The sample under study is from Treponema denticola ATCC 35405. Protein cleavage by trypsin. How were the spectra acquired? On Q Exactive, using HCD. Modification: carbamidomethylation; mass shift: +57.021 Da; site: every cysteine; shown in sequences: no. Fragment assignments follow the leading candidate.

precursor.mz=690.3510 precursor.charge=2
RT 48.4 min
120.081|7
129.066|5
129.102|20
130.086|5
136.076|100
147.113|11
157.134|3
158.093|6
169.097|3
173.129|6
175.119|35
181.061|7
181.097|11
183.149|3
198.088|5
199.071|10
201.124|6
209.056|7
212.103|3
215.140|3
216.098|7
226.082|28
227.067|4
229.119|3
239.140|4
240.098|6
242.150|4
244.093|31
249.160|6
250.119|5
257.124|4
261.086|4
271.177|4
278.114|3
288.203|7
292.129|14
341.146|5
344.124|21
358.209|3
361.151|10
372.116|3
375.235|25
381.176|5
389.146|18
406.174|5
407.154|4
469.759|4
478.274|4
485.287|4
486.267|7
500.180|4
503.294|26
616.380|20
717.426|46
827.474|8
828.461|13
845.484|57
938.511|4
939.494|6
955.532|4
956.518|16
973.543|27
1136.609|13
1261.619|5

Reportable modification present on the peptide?
Modifications to report: none.

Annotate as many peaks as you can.
136.08: imm Y, 845.48: y7, 717.43: y6, 175.12: y1, 244.09: b2, 226.08: b2-18, 973.54: y8, 503.29: y4, 375.24: y3, 616.38: y5, 389.15: b3-18, 956.52: y8-17, 292.13: int YQ, 1136.61: y9, 828.46: y7-17, 827.47: y7-18, 486.27: y4-17, 216.10: a2, 288.20: y2, 173.13: int SI-28, 201.12: int SI, 158.09: y1-17, 406.17: int NYQ, 250.12: int NY-28, 478.27: y8-18(2+), 485.29: y4-18, 242.15: int IQ, 257.12: int QQ, 227.07: b2-17, 955.53: y8-18, 407.15: b3, 271.18: y2-17, 358.21: y3-17, 215.14: int TI, 278.11: int NY

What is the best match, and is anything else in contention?
ENYQQTIQSIR, 0.99

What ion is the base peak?
The peak at m/z 136.076 is the ion imm Y, which here means the immonium ion of tyrosine.

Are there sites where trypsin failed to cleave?
No site was missed.

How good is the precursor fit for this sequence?
Compared with the calculated m/z (690.3493), the error amounts to +2.4 ppm.